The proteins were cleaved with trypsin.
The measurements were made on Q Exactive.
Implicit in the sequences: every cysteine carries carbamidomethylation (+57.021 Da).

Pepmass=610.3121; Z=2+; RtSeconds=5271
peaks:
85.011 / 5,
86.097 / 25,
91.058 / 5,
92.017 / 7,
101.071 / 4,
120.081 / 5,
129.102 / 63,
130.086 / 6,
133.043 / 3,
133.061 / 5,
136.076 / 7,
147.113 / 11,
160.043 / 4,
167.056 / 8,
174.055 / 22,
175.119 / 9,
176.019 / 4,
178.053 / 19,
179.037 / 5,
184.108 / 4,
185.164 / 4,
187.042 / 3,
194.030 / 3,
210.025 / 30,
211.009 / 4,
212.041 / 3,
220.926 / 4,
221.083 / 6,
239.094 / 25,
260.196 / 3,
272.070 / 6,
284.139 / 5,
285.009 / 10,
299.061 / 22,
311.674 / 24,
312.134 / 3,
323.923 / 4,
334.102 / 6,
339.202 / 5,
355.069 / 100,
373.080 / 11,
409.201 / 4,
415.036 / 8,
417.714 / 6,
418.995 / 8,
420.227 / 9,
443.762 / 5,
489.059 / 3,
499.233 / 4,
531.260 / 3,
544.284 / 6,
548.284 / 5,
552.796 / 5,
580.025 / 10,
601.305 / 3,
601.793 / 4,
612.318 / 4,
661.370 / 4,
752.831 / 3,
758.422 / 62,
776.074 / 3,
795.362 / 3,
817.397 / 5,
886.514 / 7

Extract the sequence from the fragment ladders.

From precursor m/z 610.3121 and charge 2+, the neutral mass comes to 1218.610 Da.

y-ion ladder, read starting at the C-terminus, from H2O plus a proton (19.018):
y1 147.113: +128.095 = K
y2 260.196: +113.083 = L/I
y3 420.227: +160.031 = C(+57.02)
y4 548.284: +128.057 = Q
y5 661.370: +113.086 = L/I
y6 758.422: +97.052 = P
y7 886.514: +128.092 = K
MH+ - last y ion: 333.10 = possibly M(+15.99) + W

So far the sequence reads (333.10 Da)KPLQCLK, with masses in place of the unread parts. L stands for leucine or isoleucine, which have the same mass.

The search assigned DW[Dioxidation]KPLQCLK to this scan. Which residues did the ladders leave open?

DW[Dioxidation] accounts for the 333.10 gap (calc. 333.096).
Its calculated mass is 1218.607 Da, and the precursor gives 1218.610.

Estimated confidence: 0.90
Explained peaks:
m/z 86.097: L/I immonium
m/z 101.071: Q immonium
m/z 129.102: y1-H2O
m/z 130.086: y1-NH3
m/z 133.043: C(cam) immonium
m/z 147.113: y1
m/z 260.196: y2
m/z 334.102: b2
m/z 339.202: internal PLQ
m/z 420.227: y3
m/z 443.762: y7 2+
m/z 499.233: internal PLQC
m/z 531.260: y4-NH3
m/z 544.284: y8-NH3 2+
m/z 548.284: y4
m/z 552.796: y8 2+
m/z 601.305: parent-H2O 2+
m/z 601.793: parent-NH3 2+
m/z 612.318: internal PLQCL
m/z 661.370: y5
m/z 758.422: y6
m/z 886.514: y7